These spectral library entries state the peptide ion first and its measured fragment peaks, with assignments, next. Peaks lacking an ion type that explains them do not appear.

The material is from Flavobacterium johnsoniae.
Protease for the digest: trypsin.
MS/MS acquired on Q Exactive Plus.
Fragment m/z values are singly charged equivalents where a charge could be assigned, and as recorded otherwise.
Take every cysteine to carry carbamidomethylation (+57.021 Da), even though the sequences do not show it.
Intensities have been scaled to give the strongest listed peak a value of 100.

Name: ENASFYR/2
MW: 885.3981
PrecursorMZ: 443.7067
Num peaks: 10
84.045 60 Imm-E-H2O
102.055 59 a1
120.081 87 Imm-F
136.075 68 Imm-Y
175.119 81 y1
226.081 77 b2-H2O
338.181 57 y2
485.251 100 y3
572.280 100 y4
643.320 83 y5
Match confidence: high, 98%

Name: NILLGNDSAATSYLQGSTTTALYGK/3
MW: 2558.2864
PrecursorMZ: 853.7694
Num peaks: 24
186.123 4 y2-H2O
200.139 55 a2
204.134 20 y2
228.134 48 b2
230.076 3 internal ND
242.150 7 internal LQ
313.222 4 a3
341.218 50 b3
367.197 34 y3
398.240 2 internal LLGN
454.301 8 b4
480.280 19 y4
551.317 8 y5
652.363 9 y6
753.409 6 y7
880.452 3 b9-H2O
941.490 16 y9
998.513 100 y10
1108.564 12 y11-H2O
1109.551 17 y11-NH3
1126.572 32 y11
1139.562 4 b12-H2O
1239.660 20 y12
1489.744 3 y14
Match confidence: high, 99%